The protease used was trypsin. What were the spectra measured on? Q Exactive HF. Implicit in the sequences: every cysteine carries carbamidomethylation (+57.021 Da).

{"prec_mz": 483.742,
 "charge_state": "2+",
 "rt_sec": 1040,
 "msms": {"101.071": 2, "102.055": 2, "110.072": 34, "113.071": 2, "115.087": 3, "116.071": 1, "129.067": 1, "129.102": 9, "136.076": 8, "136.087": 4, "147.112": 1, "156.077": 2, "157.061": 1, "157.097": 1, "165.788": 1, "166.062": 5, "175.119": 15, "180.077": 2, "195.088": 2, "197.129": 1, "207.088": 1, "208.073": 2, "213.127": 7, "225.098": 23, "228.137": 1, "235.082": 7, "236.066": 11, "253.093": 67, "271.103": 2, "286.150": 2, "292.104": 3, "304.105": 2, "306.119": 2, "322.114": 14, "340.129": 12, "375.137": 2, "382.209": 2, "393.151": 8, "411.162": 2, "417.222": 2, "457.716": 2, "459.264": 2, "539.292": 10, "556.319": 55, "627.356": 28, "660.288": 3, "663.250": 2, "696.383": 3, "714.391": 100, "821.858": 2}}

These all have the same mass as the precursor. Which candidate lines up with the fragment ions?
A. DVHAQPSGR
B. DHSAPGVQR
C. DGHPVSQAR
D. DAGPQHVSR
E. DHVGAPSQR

B
The b and y ion matches total 1 for A, 8 for B, 1 for C, 1 for D and 3 for E.

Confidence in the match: 0.99
Identified fragments: y1 = 175.119; y4 = 459.264; y5 = 556.319; y6 = 627.356; y7 = 714.391; b2 = 253.093; b3 = 340.129; b4 = 411.162; y2-NH3 = 286.150; y5-NH3 = 539.292; y7-H2O = 696.383; y8-H2O++ = 417.222; b2-H2O = 235.082; b3-H2O = 322.114; b4-H2O = 393.151; a2 = 225.098; GV-CO internal = 129.102; GV internal = 157.097; PGVQ internal = 382.209; imm. Q = 101.071; imm. H = 110.072